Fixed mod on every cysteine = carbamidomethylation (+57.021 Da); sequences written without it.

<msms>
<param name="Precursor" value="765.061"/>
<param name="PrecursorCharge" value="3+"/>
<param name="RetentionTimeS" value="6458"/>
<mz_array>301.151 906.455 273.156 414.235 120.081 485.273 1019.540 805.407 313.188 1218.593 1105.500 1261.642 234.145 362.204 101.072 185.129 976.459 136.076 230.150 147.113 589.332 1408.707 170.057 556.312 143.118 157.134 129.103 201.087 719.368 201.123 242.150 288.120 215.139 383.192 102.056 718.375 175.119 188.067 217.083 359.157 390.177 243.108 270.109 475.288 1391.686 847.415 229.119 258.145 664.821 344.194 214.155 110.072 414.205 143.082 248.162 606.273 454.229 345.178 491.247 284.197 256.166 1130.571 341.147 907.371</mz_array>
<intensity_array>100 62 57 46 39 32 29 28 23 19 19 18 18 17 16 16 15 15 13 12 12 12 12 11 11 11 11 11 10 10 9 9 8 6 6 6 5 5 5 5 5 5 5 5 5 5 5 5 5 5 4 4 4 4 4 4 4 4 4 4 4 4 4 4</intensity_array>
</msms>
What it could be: {"(carb)-SGILAAESIFNQLTSENLQSK": "high"}
Modifications: carbamylation on the N-terminus; Molecular formula: C98H161N27O36; Monoisotopic mass: 2292.1598 Da; Explained intensity: 78%; Observed mass: 2292.161 Da
Matched peaks: 101.072 (imm(Q)); 102.056 (imm(E)); 120.081 (imm(F)); 129.103 (y1-H2O); 143.082 (internal AA); 147.113 (y1); 157.134 (internal LA-CO); 170.057 (b2-H2O); 185.129 (internal LA); 188.067 (b2); 201.087 (internal AE); 201.123 (internal SI); 214.155 (internal QL-CO); 215.139 (internal LT); 217.083 (internal ES); 234.145 (y2); 242.150 (internal QL); 243.108 (internal NQ); 256.166 (internal LAA); 270.109 (internal AES-H2O); 273.156 (a3); 284.197 (internal GIL); 288.120 (internal AES); 301.151 (b3); 344.194 (y3-H2O); 345.178 (y3-NH3); 359.157 (internal AAES); 362.204 (y3); 390.177 (internal FNQ); 414.235 (b4); 475.288 (y4); 485.273 (b5); 556.312 (b6); 589.332 (y5); 718.375 (y6); 805.407 (y7); 906.455 (y8); 1019.540 (y9); 1130.571 (y10-NH3); 1261.642 (y11); 1391.686 (y12-NH3); 1408.707 (y12)

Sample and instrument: Sample from Homo sapiens. Sample details: material: kidney tissue; method: LC-MS/MS, Q Exactive HF. The protease used was trypsin. The data were collected using HCD fragmentation.